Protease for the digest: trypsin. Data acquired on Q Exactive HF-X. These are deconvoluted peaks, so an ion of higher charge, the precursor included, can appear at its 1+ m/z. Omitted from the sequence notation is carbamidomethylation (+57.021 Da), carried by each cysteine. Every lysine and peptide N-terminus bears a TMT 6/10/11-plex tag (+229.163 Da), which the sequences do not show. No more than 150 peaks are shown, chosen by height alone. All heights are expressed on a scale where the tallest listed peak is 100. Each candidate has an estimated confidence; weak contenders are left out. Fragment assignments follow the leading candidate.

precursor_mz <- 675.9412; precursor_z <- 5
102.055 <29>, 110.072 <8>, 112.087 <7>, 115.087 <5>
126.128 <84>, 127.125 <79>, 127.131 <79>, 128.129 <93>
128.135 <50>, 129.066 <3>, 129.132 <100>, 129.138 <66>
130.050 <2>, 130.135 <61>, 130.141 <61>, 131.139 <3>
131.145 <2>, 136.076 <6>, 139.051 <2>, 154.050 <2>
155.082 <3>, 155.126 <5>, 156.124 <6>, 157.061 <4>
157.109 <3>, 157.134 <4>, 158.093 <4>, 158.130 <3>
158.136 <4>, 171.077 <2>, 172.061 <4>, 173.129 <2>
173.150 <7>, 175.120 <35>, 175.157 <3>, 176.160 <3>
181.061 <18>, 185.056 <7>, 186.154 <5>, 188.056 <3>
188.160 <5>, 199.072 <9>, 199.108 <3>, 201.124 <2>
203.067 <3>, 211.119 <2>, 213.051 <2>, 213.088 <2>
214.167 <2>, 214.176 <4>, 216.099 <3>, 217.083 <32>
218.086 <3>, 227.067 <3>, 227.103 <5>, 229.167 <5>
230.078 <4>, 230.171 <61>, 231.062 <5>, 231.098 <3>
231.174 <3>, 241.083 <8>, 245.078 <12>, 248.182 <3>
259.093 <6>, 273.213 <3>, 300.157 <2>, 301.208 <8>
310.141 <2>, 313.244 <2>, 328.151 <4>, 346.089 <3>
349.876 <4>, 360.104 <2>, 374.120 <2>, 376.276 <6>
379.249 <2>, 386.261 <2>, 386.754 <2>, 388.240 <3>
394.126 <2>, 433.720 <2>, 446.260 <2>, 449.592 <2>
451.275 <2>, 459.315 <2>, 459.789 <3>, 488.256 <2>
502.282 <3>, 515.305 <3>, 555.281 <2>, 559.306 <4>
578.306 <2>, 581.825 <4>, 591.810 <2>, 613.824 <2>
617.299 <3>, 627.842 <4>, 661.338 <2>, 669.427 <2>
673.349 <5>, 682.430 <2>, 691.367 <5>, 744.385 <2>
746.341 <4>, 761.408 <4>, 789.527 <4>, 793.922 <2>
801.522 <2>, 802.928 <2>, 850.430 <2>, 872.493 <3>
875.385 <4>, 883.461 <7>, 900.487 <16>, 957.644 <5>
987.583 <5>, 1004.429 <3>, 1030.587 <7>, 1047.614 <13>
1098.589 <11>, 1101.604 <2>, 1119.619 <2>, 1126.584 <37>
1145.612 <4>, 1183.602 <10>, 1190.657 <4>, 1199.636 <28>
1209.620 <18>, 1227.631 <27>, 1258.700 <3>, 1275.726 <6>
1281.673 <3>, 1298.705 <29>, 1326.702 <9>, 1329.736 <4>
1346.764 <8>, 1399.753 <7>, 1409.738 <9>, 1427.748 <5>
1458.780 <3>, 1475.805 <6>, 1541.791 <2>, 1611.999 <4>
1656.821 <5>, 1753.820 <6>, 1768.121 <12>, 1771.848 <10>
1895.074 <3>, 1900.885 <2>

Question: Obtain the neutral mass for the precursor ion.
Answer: Take the m/z, subtract 1.00728, multiply what remains by 5, and you get 3374.670 Da.

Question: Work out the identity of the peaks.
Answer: 175.120 -> y1 +R | 789.527 -> y4 +TKR | 459.789 -> y5++ +E | 1047.614 -> y6 +E | 349.876 -> y6+++ | 581.825 -> y7++ +D | 1275.726 -> y8 +L | 1346.764 -> y9 +A | 449.592 -> y9+++ | 1475.805 -> y10 +E | 802.928 -> y11++ +E | 301.208 -> b1 +A | 388.240 -> b2 +S | 502.282 -> b3 +N | 559.306 -> b4 +G | 673.349 -> b5 +N | 744.385 -> b6 +A | 900.487 -> b7 +R | 1126.584 -> b9 +PE | 1227.631 -> b10 +T | 1326.702 -> b11 +V | 1427.748 -> b12 +T | 1541.791 -> b13 +N | 1656.821 -> b14 +D | 1771.848 -> b15 +D | 1900.885 -> b16 +E | 157.109 -> y1-H2O | 158.093 -> y1-NH3 | 386.261 -> y4-H2O++ | 386.754 -> y4-NH3++ | 451.275 -> y5-NH3++ | 1030.587 -> y6-NH3 | 515.305 -> y6-H2O++ | 1145.612 -> y7-NH3 | 1258.700 -> y8-NH3 | 1329.736 -> y9-NH3 | 1458.780 -> y10-NH3 | 793.922 -> y11-H2O++ | 883.461 -> b7-NH3 | 555.281 -> b9-NH3++ | 1209.620 -> b10-H2O | 1409.738 -> b12-H2O | 1753.820 -> b15-H2O | 273.213 -> a1 | 872.493 -> a7 | 1098.589 -> a9 | 1199.636 -> a10 | 1298.705 -> a11 | 1399.753 -> a12 | 300.157 -> ALD internal | 310.141 -> PET-H2O internal | 328.151 -> PET internal | 360.104 -> DDE internal | 374.120 -> DEE internal | 102.055 -> imm E | 112.087 -> imm R-NH3 | 230.171 -> intact tag | 126.128 -> reporter | 127.125 -> reporter | 127.131 -> reporter | 128.129 -> reporter | 128.135 -> reporter | 129.132 -> reporter | 129.138 -> reporter | 130.135 -> reporter | 130.141 -> reporter | 131.139 -> reporter | 131.145 -> reporter | 231.174 -> intact tag M+1

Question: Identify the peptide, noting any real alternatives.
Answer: ASNGNARPETVTNDDEEALDEETKRR, probability 0.99

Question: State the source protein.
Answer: RNA-binding protein 25 (RBM25, P49756), residues 178 to 203.

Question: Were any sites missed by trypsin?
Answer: Missed sites: 2, after K24 and R25.